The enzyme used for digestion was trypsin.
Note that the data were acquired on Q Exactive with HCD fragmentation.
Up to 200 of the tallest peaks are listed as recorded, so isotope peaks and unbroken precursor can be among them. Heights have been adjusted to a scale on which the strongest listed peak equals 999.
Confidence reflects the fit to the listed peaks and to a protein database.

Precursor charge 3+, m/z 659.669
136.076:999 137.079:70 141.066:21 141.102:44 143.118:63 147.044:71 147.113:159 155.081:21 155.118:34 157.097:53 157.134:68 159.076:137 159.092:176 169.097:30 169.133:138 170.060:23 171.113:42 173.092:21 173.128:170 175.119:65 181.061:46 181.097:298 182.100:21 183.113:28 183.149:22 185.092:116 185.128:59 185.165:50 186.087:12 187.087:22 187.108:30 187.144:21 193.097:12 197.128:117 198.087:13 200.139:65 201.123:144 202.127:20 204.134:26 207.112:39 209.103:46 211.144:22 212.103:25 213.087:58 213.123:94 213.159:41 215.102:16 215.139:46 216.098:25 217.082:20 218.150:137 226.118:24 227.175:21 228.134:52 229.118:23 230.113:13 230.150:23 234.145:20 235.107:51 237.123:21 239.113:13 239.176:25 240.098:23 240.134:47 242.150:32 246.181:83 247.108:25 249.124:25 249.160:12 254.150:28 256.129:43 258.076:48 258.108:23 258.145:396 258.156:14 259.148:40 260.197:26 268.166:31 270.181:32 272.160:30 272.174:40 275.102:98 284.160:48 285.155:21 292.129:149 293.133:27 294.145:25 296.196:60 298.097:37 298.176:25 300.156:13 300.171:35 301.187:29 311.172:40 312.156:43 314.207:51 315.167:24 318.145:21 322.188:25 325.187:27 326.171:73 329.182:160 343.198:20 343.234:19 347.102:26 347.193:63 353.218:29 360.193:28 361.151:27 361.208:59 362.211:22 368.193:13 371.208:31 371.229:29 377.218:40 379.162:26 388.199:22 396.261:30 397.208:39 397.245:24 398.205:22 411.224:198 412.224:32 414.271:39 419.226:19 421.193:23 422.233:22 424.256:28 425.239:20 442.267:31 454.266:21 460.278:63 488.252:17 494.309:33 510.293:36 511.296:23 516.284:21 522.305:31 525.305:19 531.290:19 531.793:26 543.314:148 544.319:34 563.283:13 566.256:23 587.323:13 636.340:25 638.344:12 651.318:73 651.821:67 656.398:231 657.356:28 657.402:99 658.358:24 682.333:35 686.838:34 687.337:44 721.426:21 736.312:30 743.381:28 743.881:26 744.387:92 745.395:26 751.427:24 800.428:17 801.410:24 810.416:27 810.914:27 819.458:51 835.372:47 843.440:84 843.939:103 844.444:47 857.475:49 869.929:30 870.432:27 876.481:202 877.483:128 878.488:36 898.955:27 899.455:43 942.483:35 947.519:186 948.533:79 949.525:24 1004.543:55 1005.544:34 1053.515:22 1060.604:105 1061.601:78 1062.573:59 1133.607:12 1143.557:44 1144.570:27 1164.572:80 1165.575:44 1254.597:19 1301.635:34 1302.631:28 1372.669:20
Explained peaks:
| m/z | ion |
|---|---|
| 147.113 | y1 |
| 218.150 | y2 |
| 347.193 | y3 |
| 543.314 | y5 |
| 272.160 | y5(2+) |
| 657.356 | y6 |
| 329.182 | y6(2+) |
| 744.387 | y7 |
| 857.475 | y8 |
| 1004.543 | y9 |
| 1164.572 | y10 |
| 1301.635 | y11 |
| 651.318 | y11(2+) |
| 1372.669 | y12 |
| 686.838 | y12(2+) |
| 743.381 | y13(2+) |
| 843.440 | y15(2+) |
| 292.129 | b2 |
| 379.162 | b3 |
| 200.139 | y2-H2O |
| 201.123 | y2-NH3 |
| 525.305 | y5-H2O |
| 898.955 | y16-NH3(2+) |
| 275.102 | b2-NH3 |
| 361.151 | b3-H2O |
| 587.323 | b5-H2O |
| 296.196 | int. SLL-H2O |
| 300.156 | int. VEA |
| 311.172 | int. NPV |
| 314.207 | int. SLL |
| 315.167 | int. LSN |
| 322.188 | int. LAH |
| 326.171 | int. PVE |
| 397.208 | int. PVEA |
| 398.205 | int. SNPV |
| 421.193 | int. C[Carbamidomethyl]FL |
| 442.267 | int. QSLL |
| 136.076 | imm(Y) |
| 137.079 | imm(Y) isotope |
| 202.127 | y2-NH3 isotope |
| 293.133 | b2 isotope |
| 544.319 | y5 isotope |
| 651.821 | y11(2+) isotope |
| 658.358 | y6 isotope |
| 687.337 | y12(2+) isotope |
| 743.881 | y13(2+) isotope |
| 745.395 | y7 isotope |
| 843.939 | y15(2+) isotope |
| 844.444 | y15(2+) 2nd isotope |
| 899.455 | y16-NH3(2+) isotope |
| 1005.544 | y9 isotope |
| 1165.575 | y10 isotope |
| 1302.631 | y11 isotope |
Peptide call: YQSLLAHC[Carbamidomethyl]FLSNPVEAK (99%)
PTMs: carbamidomethylation on C8
Formula: C89H137N23O26S
Calculated monoisotopic mass: 1975.9826 Da
Intensity explained: 36%
Backbone bonds with an ion: 14 of 16
Order taken from the database: Y1-Q2, P13-V14